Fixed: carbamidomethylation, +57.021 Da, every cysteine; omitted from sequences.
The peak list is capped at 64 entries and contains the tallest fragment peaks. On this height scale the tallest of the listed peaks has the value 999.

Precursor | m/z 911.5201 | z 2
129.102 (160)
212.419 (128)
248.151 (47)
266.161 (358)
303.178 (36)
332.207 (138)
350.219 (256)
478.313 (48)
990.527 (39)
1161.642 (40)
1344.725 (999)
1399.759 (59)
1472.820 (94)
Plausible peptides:
#1 LVHKPSGIVIFAQEQR (90%)
Molecular formula: C83H136N24O22; Share of listed intensity explained: 82%; Protein match: Peptide chain release factor 2 (prfB, N0B4S0); Position in protein: 207-222; Neutral mass: 1821.026 Da
Identified fragments: HK internal = 266.161 | y(2)+ = 303.178 | b(3)-H2O+ = 332.207 | b(3)+ = 350.219 | b(4)+ = 478.313 | y(8)+ = 990.527 | y(12)+ = 1344.725 | y(13)+ = 1472.820

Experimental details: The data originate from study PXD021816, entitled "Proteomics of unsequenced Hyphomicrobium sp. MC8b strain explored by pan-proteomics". The origin of the sample is Hyphomicrobium sp. MC8b. Enzymatic digestion was performed using trypsin. The experiment used Q Exactive HF as its mass spectrometer.